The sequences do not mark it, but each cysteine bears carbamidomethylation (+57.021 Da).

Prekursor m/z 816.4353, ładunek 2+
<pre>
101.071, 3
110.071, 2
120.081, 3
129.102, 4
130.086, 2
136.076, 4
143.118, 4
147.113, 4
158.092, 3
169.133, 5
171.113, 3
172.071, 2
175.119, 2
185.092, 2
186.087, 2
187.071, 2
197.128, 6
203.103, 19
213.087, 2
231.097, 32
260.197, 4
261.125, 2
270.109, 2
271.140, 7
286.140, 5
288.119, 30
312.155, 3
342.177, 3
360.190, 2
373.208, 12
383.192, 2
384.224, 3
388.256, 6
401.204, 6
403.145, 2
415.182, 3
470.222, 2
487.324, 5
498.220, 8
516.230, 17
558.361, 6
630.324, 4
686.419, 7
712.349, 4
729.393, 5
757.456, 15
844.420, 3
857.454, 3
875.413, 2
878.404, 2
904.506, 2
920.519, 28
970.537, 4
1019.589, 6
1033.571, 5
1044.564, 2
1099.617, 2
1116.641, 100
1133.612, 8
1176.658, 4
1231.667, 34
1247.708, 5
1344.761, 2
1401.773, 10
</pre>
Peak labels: 147.11 y1+ +K; 260.20 y2+ +L; 388.26 y3+ +Q; 487.32 y4+ +V; 558.36 y5+ +A; 686.42 y6+ +Q; 757.46 y7+ +A; 920.52 y8+ +Y; 1019.59 y9+ +V; 1116.64 y10+ +P; 1231.67 y11+ +D; 1344.76 y12+ +L; 1401.77 y13+ +G; 231.10 b2+ +TE; 288.12 b3+ +G; 401.20 b4+ +L; 516.23 b5+ +D; 712.35 b7+ +PV; 875.41 b8+ +Y; 129.10 y1-H2O+; 130.09 y1-NH3+; 1099.62 y10-NH3+; 213.09 b2-H2O+; 270.11 b3-H2O+; 383.19 b4-H2O+; 498.22 b5-H2O+; 203.10 a2+; 373.21 a4+; 143.12 internal GL-CO; 169.13 internal PV-CO; 171.11 internal GL; 187.07 internal EG; 197.13 internal PV; 271.14 internal AQA; 286.14 internal GLD; 312.16 internal DPV; 360.19 internal PVY; 415.18 internal EGLD; 630.32 internal PVYAQA; 101.07 imm Q; 136.08 imm Y
Interpretation: TEGLDPVYAQAVQLK (prob. 99%)
Chemical formula: C73H118N18O24
Explained intensity: 85%
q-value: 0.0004
Order taken from the database: T1-E2

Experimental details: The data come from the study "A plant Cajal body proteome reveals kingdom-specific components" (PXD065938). The sample was taken from Nicotiana benthamiana. Digest: trypsin. Fragment m/z values are singly charged equivalents where a charge could be assigned, and as recorded otherwise.